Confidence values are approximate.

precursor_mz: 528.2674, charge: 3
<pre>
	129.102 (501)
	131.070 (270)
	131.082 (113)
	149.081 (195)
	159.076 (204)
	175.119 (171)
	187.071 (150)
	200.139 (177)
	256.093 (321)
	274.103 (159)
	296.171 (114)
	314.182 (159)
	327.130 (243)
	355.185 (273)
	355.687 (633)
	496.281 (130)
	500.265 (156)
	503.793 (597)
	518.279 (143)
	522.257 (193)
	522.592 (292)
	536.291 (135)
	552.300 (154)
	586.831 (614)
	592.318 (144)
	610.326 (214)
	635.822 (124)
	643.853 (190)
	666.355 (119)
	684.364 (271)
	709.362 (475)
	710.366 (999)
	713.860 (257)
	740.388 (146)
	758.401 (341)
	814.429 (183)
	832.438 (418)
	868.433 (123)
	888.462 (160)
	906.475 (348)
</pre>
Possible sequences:
* RADNAVPC(+57.02)EARPAR | 60%
Labelled peaks: 522.592 = p-NH3+++; 713.860 = y13++; 522.257 = p-H2O+++; 175.119 = y1

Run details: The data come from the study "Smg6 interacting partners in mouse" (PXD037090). Organism: Mus musculus. Protease used: trypsin. Instrument used: LTQ Orbitrap Elite. Fragmentation used: HCD.